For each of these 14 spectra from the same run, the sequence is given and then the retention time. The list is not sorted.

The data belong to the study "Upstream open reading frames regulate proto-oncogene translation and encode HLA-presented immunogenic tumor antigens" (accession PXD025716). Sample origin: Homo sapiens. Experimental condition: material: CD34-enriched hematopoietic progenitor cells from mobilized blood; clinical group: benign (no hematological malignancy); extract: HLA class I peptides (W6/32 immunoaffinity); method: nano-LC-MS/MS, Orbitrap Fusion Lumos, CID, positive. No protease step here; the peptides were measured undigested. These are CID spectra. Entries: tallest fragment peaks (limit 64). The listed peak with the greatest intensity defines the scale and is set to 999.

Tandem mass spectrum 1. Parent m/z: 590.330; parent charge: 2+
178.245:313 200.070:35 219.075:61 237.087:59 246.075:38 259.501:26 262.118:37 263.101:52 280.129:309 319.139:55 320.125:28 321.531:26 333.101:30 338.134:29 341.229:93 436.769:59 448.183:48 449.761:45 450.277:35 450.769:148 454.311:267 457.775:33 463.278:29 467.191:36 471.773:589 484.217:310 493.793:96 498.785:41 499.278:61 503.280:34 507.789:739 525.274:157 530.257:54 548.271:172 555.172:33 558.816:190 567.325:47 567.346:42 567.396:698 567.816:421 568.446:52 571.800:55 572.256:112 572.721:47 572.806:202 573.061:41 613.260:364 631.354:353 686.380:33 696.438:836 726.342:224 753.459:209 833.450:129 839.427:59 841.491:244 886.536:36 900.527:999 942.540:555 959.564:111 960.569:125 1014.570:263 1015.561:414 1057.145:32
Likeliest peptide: RIALLEGFNF (prob. 0.99)
Labelled peaks:
| m/z | ion |
|---|---|
| 262.118 | y2-H2O |
| 263.101 | y2-NH3 |
| 280.129 | y2 |
| 319.139 | internal-GFN |
| 341.229 | b3 |
| 448.183 | internal-EGFN |
| 450.769 | b8^2 |
| 454.311 | b4 |
| 467.191 | y4-NH3 |
| 484.217 | y4 |
| 498.785 | b9-H2O^2 |
| 499.278 | b9-NH3^2 |
| 507.789 | b9^2 |
| 567.396 | b5 |
| 613.260 | y5 |
| 696.438 | b6 |
| 726.342 | y6 |
| 753.459 | b7 |
| 839.427 | y7 |
| 900.527 | b8 |
| 1014.570 | b9 |
RT (min): 90.8

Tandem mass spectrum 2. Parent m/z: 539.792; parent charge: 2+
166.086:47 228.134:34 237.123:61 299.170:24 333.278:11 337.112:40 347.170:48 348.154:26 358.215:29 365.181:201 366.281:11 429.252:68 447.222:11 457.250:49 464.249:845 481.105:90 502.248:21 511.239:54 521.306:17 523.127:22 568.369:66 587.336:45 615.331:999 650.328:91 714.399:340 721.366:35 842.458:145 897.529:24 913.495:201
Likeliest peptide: MLLAWVQAF (prob. 0.99)
Labelled peaks:
| m/z | ion |
|---|---|
| 166.086 | y1 |
| 228.134 | internal-VQ |
| 237.123 | y2 |
| 299.170 | internal-VQA |
| 347.170 | y3-H2O |
| 348.154 | y3-NH3 |
| 358.215 | b3 |
| 365.181 | y3 |
| 429.252 | b4 |
| 447.222 | y4-NH3 |
| 464.249 | y4 |
| 587.336 | a5 |
| 615.331 | b5 |
| 650.328 | y5 |
| 714.399 | b6 |
| 721.366 | y6 |
| 842.458 | b7 |
| 913.495 | b8 |
RT (min): 107.0

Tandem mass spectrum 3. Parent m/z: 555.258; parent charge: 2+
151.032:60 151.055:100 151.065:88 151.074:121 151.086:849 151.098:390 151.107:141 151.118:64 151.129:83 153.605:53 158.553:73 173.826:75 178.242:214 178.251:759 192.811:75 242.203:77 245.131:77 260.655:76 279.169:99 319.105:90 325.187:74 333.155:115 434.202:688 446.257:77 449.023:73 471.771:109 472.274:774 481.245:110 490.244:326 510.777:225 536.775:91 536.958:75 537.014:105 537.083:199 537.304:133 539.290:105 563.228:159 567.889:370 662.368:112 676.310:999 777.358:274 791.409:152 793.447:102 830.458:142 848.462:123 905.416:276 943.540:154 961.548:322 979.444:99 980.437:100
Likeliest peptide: M(+15.99)GNPFLTQW (prob. 0.99)
Labelled peaks:
| m/z | ion |
|---|---|
| 319.105 | b3 |
| 333.155 | y2 |
| 434.202 | y3 |
| 563.228 | b5 |
| 676.310 | b6 |
| 777.358 | b7 |
| 791.409 | y6 |
| 905.416 | b8 |
RT (min): 87.9

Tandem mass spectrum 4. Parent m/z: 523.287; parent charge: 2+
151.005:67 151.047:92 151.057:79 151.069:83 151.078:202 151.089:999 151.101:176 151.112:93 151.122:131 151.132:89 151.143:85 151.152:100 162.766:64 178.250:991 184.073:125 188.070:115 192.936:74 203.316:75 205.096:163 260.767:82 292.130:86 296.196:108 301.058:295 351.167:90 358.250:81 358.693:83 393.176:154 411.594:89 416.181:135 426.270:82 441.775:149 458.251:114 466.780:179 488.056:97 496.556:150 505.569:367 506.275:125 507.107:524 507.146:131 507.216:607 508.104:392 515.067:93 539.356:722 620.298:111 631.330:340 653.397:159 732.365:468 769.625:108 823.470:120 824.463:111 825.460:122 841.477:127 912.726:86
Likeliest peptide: ALLQINTSW (prob. 0.99)
Labelled peaks:
| m/z | ion |
|---|---|
| 205.096 | y1 |
| 292.130 | y2 |
| 393.176 | y3 |
| 426.270 | b4 |
| 507.216 | y4 |
| 539.356 | b5 |
| 620.298 | y5 |
| 653.397 | b6 |
| 823.470 | b8-H2O |
| 824.463 | b8-NH3 |
| 841.477 | b8 |
RT (min): 86.9

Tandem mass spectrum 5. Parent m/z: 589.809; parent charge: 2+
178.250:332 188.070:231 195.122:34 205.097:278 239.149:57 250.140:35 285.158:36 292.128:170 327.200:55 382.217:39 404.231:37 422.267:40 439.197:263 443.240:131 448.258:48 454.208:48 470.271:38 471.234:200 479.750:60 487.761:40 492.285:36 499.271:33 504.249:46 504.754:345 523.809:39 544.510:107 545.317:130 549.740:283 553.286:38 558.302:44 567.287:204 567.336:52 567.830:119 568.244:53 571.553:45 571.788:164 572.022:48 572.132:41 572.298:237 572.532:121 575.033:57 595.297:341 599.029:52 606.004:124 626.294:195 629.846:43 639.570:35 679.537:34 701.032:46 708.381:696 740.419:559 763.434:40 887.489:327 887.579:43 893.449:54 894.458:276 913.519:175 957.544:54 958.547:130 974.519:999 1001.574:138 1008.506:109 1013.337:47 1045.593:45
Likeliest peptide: GLNWLRFSW (prob. 0.99)
Labelled peaks:
| m/z | ion |
|---|---|
| 205.097 | y1 |
| 285.158 | b3 |
| 292.128 | y2 |
| 439.197 | y3 |
| 443.240 | a4 |
| 454.208 | b4-NH3 |
| 471.234 | b4 |
| 487.761 | b8^2 |
| 504.754 | y7^2 |
| 567.287 | b5-NH3 |
| 595.297 | y4 |
| 708.381 | y5 |
| 740.419 | b6 |
| 887.489 | b7 |
| 894.458 | y6 |
| 974.519 | b8 |
| 1008.506 | y7 |
RT (min): 95.7

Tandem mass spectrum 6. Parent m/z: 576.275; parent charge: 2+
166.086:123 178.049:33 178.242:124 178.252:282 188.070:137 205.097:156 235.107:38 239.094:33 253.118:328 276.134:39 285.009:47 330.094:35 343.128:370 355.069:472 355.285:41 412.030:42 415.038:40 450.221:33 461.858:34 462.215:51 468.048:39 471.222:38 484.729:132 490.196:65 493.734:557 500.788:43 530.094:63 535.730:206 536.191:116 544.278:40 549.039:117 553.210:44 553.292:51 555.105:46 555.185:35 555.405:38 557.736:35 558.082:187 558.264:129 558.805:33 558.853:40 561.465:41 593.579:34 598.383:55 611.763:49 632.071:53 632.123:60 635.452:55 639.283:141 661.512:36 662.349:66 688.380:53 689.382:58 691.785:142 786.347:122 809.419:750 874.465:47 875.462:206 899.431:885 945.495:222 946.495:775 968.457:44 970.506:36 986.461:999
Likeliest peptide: KM(+15.99)FTDFLSF (prob. 0.99)
Labelled peaks:
| m/z | ion |
|---|---|
| 166.086 | y1 |
| 235.107 | y2-H2O |
| 253.118 | y2 |
| 276.134 | b2 |
| 450.221 | b7^2 |
| 484.729 | b8-H2O^2 |
| 493.734 | b8^2 |
| 544.278 | precursor-CH4SO^2 |
| 639.283 | b5 |
| 786.347 | b6 |
| 899.431 | b7 |
| 968.457 | b8-H2O |
| 986.461 | b8 |
RT (min): 86.7

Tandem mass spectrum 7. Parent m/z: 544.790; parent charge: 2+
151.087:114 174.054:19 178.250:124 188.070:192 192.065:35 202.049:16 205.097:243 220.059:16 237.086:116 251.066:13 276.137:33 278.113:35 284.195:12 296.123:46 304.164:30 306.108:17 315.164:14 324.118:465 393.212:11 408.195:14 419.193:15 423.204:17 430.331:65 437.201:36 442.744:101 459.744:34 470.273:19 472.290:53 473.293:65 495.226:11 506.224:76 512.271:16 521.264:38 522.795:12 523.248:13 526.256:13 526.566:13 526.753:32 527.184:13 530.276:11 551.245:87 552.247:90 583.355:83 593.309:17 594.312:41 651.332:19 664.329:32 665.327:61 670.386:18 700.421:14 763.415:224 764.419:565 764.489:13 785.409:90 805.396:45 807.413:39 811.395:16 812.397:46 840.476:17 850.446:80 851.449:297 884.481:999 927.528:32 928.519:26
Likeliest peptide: RLAEISDVW (prob. 0.99)
Labelled peaks:
| m/z | ion |
|---|---|
| 205.097 | y1 |
| 304.164 | y2 |
| 393.212 | b7^2 |
| 419.193 | y3 |
| 442.744 | b8^2 |
| 470.273 | b4 |
| 506.224 | y4 |
| 583.355 | b5 |
| 670.386 | b6 |
| 785.409 | b7 |
| 884.481 | b8 |
RT (min): 66.0

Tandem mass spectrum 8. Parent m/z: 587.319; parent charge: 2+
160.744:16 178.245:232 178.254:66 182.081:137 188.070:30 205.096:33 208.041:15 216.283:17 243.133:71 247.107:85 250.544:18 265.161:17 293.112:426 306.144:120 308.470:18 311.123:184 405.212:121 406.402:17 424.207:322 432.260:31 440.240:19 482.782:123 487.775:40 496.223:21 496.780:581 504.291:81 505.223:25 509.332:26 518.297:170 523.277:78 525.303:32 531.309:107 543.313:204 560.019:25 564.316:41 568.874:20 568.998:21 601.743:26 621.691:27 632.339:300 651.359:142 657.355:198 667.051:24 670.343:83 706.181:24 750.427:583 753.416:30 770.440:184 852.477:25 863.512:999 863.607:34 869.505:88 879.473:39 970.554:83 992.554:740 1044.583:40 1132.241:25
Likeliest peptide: SRLFFVIEY (prob. 0.99)
Labelled peaks:
| m/z | ion |
|---|---|
| 182.081 | y1 |
| 243.133 | internal-IE |
| 293.112 | y2-H2O |
| 311.123 | y2 |
| 424.207 | y3 |
| 432.260 | b7^2 |
| 487.775 | b8-H2O^2 |
| 496.780 | b8^2 |
| 504.291 | b4 |
| 523.277 | y4 |
| 651.359 | b5 |
| 670.343 | y5 |
| 750.427 | b6 |
| 863.512 | b7 |
| 992.554 | b8 |
RT (min): 87.6

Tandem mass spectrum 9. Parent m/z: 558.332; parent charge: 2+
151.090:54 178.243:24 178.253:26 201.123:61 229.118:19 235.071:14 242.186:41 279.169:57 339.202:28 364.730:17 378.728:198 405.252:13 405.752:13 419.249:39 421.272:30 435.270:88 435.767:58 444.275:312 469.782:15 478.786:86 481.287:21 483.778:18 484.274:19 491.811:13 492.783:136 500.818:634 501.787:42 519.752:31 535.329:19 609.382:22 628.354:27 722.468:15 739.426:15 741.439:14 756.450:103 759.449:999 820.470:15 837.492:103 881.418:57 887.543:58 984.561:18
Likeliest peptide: DLKPRNIFL (prob. 0.99)
Labelled peaks:
| m/z | ion |
|---|---|
| 201.123 | a2 |
| 229.118 | b2 |
| 242.186 | internal-LK |
| 279.169 | y2 |
| 339.202 | b3-H2O |
| 419.249 | b7^2 |
| 435.767 | y7-NH3^2 |
| 444.275 | y7^2 |
| 481.287 | internal-PRNI |
| 483.778 | b8-H2O^2 |
| 484.274 | b8-NH3^2 |
| 492.783 | b8^2 |
| 500.818 | y8^2 |
| 628.354 | internal-PRNIF |
| 759.449 | y6 |
| 820.470 | b7-NH3 |
| 837.492 | b7 |
| 887.543 | y7 |
| 984.561 | b8 |
RT (min): 58.5

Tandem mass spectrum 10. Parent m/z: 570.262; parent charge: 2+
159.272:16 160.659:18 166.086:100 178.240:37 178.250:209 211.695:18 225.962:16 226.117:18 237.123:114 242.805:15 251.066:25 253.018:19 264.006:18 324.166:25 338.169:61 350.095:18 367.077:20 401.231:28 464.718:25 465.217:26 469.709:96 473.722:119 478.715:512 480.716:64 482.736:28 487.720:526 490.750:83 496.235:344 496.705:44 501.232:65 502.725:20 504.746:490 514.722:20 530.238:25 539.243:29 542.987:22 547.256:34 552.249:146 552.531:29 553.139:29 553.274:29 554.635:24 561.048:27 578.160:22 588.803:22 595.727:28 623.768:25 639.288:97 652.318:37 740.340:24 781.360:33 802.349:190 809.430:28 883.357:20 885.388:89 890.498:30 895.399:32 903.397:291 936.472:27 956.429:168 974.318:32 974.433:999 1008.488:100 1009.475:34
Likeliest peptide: SVHEWYTAF (prob. 0.99)
Labelled peaks:
| m/z | ion |
|---|---|
| 166.086 | y1 |
| 237.123 | y2 |
| 324.166 | b3 |
| 338.169 | y3 |
| 478.715 | b8-H2O^2 |
| 487.720 | b8^2 |
| 501.232 | y4 |
| 639.288 | b5 |
| 802.349 | b6 |
| 885.388 | b7-H2O |
| 903.397 | b7 |
| 956.429 | b8-H2O |
| 974.433 | b8 |
RT (min): 66.6

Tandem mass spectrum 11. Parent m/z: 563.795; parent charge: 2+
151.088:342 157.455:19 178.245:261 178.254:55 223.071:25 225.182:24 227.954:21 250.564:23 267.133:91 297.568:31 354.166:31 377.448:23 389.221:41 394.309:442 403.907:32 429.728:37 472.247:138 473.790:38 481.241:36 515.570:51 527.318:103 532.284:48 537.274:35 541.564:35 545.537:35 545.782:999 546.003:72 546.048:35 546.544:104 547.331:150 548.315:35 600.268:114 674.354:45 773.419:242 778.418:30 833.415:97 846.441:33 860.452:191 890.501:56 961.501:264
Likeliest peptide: KALDVM(+15.99)VSTF (prob. 0.99)
Labelled peaks:
| m/z | ion |
|---|---|
| 267.133 | y2 |
| 354.166 | y3 |
| 472.247 | b9-H2O^2 |
| 527.318 | b5 |
| 600.268 | y5 |
| 674.354 | b6 |
| 773.419 | b7 |
| 860.452 | b8 |
| 961.501 | b9 |
RT (min): 60.7

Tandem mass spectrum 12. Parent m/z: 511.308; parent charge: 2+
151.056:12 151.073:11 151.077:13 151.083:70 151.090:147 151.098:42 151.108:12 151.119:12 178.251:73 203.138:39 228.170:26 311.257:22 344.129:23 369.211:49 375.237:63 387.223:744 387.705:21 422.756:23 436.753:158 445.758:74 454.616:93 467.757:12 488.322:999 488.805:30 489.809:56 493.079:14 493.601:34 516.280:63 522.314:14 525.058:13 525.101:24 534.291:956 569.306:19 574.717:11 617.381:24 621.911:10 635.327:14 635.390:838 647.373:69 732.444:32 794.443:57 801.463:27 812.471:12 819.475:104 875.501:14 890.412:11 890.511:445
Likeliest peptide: KVFIFPSAL (prob. 0.99)
Labelled peaks:
| m/z | ion |
|---|---|
| 203.138 | y2 |
| 228.170 | b2 |
| 369.211 | y4-H2O |
| 375.237 | b3 |
| 387.223 | y4 |
| 436.753 | b8-H2O^2 |
| 445.758 | b8^2 |
| 488.322 | b4 |
| 516.280 | y5-H2O |
| 534.291 | y5 |
| 617.381 | b5-H2O |
| 635.390 | b5 |
| 647.373 | y6 |
| 732.444 | b6 |
| 794.443 | y7 |
| 801.463 | b7-H2O |
| 819.475 | b7 |
| 875.501 | y8-H2O |
| 890.511 | b8 |
RT (min): 78.7

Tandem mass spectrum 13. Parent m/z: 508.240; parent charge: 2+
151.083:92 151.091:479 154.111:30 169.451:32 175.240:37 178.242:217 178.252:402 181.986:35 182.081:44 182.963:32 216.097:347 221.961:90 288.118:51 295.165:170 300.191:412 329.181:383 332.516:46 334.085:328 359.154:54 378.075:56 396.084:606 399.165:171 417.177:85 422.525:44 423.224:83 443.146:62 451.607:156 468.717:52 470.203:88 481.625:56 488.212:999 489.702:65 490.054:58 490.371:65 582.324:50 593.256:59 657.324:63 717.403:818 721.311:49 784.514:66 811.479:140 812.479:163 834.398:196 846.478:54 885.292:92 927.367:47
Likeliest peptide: ASEAFSQLY (prob. 0.99)
Labelled peaks:
| m/z | ion |
|---|---|
| 182.081 | y1 |
| 288.118 | b3 |
| 295.165 | y2 |
| 329.181 | internal-SQL |
| 359.154 | b4 |
| 423.224 | y3 |
| 488.212 | b5-H2O |
| 593.256 | b6 |
| 657.324 | y5 |
| 721.311 | b7 |
| 834.398 | b8 |
RT (min): 64.6

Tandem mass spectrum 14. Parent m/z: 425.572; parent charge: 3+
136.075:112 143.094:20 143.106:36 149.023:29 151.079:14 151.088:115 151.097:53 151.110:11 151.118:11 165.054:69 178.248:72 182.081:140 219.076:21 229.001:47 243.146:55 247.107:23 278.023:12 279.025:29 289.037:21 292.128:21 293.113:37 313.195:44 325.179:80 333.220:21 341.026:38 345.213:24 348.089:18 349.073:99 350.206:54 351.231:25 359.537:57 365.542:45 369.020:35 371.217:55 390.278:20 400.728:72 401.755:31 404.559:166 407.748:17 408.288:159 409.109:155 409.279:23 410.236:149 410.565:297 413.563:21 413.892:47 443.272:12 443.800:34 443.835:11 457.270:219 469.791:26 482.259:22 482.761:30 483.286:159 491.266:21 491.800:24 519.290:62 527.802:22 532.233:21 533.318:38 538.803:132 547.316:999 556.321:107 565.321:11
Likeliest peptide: RTFKRLYQY (prob. 0.99)
Labelled peaks:
| m/z | ion |
|---|---|
| 136.075 | Y immonium |
| 182.081 | y1 |
| 292.128 | y2-H2O |
| 293.113 | y2-NH3 |
| 345.213 | b5^2 |
| 401.755 | b6^2 |
| 483.286 | b7^2 |
| 533.318 | b4 |
| 538.803 | b8-NH3^2 |
| 547.316 | b8^2 |
RT (min): 29.1